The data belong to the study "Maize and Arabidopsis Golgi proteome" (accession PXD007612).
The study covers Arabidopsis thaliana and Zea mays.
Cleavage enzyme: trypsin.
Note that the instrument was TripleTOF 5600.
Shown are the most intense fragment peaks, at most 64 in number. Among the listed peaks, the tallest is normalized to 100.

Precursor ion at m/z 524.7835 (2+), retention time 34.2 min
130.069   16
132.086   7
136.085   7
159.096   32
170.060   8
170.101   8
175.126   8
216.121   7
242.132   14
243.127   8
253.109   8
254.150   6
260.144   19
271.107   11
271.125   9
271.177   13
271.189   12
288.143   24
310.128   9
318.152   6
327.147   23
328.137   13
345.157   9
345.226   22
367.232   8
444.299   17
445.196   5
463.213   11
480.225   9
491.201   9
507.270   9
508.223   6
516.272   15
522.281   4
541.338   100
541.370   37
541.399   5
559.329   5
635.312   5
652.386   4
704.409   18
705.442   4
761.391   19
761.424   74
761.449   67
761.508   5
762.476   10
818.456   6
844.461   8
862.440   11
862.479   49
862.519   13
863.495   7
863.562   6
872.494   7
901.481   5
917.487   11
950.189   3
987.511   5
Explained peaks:
mz,ion
345.226,y3
444.299,y4
541.338,y5
271.177,y5++
704.409,y6
761.424,y7
862.479,y8
345.157,b3
508.223,b4
844.461,y8-H2O
327.147,b3-H2O
159.096,a1
260.144,a2
480.225,a4
516.272,parent-NH3++
254.150,internal PVG
367.232,internal PVGI
863.495,y8 isotope
Leading candidate: WTGYPVGIR
Confidence in the match: 99%
Mods: none
Theoretical neutral mass: 1047.5502 Da
Share of listed intensity explained: 49%
Bonds covered: 6 of 8
Observed mass: 1047.552 Da
Residues the ladder does not order: G7-R9